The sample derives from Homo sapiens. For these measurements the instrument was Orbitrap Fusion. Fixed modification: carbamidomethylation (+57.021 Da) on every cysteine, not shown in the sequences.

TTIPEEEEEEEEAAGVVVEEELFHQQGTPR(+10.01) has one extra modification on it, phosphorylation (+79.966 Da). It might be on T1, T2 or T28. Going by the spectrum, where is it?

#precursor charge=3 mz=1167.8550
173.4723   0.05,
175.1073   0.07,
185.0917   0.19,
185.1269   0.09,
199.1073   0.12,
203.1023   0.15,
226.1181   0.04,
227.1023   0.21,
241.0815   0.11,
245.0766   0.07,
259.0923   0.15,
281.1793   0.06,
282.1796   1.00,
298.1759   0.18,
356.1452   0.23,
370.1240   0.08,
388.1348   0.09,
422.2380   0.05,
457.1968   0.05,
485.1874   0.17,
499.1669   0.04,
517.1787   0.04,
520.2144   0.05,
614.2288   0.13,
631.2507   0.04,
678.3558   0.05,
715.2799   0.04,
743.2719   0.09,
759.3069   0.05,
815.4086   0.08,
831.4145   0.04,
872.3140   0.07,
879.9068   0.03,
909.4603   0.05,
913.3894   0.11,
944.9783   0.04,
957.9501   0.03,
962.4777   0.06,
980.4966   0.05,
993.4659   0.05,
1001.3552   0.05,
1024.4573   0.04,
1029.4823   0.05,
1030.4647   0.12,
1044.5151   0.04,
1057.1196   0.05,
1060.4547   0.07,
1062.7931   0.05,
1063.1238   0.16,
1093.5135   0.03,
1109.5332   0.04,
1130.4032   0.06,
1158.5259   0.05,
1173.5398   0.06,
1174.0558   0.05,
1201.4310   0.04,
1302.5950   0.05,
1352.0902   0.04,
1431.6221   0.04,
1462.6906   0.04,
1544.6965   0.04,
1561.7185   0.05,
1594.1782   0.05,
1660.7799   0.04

The site is T28, that is, TTIPEEEEEEEEAAGVVVEEELFHQQGT(+79.97)PR(+10.01). The ions b2 at 203.1023, y7 at 913.3894 and y8 at 1060.4547 fit T28 and not T2. Ion(s) b2 at 203.1023, y7 at 913.3894 and y8 at 1060.4547: match for T28, no match for T1.

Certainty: 0.99
Fragment annotation: a2 = 175.1073 | b2-H2O = 185.0917 | y1 = 185.1269 | int. PE-CO = 199.1073 | b2 = 203.1023 | int. PE = 227.1023 | int. EE-H2O = 241.0815 | int. EE = 259.0923 | y2 = 282.1796 | b3-H2O = 298.1759 | int. PEE = 356.1452 | int. EEE-H2O = 370.1240 | int. EEE = 388.1348 | y4-H3PO4 = 422.2380 | y7++ = 457.1968 | int. PEEE = 485.1874 | int. EEEE = 517.1787 | y4 = 520.2144 | int. PEEEE = 614.2288 | y5-NH3 = 631.2507 | y6-H3PO4 = 678.3558 | int. PEEEEE = 743.2719 | y6-NH3 = 759.3069 | y7-H3PO4 = 815.4086 | y14++ = 879.9068 | y7 = 913.3894 | y16++ = 957.9501 | y8-H3PO4 = 962.4777 | y17++ = 993.4659 | y19-H3PO4++ = 1044.5151 | y8 = 1060.4547 | y27+++ = 1062.7931 | y27+++ iso1 = 1063.1238 | y19++ = 1093.5135 | y9 = 1173.5398 | y10 = 1302.5950 | y11 = 1431.6221 | y12-H3PO4 = 1462.6906 | y27-H3PO4++ = 1544.6965